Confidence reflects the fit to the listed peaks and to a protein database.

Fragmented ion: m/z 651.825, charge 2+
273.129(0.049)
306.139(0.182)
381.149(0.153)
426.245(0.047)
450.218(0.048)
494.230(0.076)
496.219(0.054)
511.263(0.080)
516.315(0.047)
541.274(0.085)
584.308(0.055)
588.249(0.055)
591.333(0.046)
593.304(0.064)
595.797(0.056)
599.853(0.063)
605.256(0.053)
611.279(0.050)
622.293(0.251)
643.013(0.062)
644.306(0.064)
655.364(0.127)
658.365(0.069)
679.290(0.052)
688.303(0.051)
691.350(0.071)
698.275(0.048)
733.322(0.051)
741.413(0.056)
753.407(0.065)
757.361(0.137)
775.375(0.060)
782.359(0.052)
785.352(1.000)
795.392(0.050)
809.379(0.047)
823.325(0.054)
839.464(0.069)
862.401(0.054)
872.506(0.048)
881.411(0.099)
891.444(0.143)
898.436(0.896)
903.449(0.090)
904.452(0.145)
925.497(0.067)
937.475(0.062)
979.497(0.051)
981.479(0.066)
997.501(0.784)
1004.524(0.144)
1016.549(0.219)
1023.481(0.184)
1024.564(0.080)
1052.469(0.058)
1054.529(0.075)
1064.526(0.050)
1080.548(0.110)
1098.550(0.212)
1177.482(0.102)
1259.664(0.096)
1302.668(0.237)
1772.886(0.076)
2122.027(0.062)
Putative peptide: NEHLQYIVTW (secure, 99%)
Elemental formula: C61H87N15O17 | Theoretical neutral mass: 1301.6404 Da | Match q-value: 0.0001 | Taxon: Homo sapiens | Order taken from the database: N1-H3
Explained peaks: 785.352 = b6, 898.436 = b7, 997.501 = b8, 622.293 = b5, 1098.550 = b9, 306.139 = y2, 381.149 = b3, 757.361 = a6, 1080.548 = b9-H2O, 881.411 = b7-NH3, 494.230 = b4, 979.497 = b8-H2O

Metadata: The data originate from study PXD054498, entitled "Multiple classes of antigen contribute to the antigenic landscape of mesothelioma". Sample: Homo sapiens. Experimental condition: material: pleural effusion cells; clinical group: epithelioid malignant pleural mesothelioma; extract: HLA class I peptides (W6/32 immunoprecipitation). The peptides were analyzed without enzymatic digestion. The measurements were made on Bruker Daltonics timsTOF series.